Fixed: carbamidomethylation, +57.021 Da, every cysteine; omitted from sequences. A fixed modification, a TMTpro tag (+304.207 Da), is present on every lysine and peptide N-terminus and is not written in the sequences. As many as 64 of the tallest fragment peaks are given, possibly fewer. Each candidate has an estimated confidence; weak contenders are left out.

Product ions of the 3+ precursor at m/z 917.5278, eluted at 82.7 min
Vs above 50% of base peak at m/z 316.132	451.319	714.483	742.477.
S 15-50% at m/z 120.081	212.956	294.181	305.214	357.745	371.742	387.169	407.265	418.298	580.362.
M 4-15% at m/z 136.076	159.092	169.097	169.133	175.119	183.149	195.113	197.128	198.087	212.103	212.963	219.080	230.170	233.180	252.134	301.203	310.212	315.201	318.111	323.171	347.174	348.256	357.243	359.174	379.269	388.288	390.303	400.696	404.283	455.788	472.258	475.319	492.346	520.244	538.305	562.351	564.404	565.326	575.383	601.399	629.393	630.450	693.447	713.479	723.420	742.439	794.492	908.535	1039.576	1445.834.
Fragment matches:
305.214: cleaved tag
390.303: a1
418.298: b1
451.319: y1
475.319: b2
562.351: y2-18
580.362: y2
629.393: b4-64
693.447: y3
723.420: y10^2
742.477: b5-64
794.492: y4
908.535: y5
1039.576: y6
1445.834: y10
Rank 1: IGM[+15.9949]AIPAM[+15.9949]AIPPVIMNTLEK, probability 90%
Molecular formula: C111[13C]14H214N24[15N]4O33S3
Mass error: +6.3 ppm
Matched intensity: 31%
Bonds covered: 9 of 19
Organism: Rattus norvegicus
Observed mass: 2749.562 Da

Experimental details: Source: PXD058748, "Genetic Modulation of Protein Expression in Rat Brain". Origin (species): Rattus norvegicus. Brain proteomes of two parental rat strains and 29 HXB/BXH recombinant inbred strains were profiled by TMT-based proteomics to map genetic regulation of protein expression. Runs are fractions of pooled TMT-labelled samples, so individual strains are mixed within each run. Conditions of this sample: material: whole brain. Enzyme: trypsin. The spectra come from Orbitrap Fusion, and fragmentation was by HCD.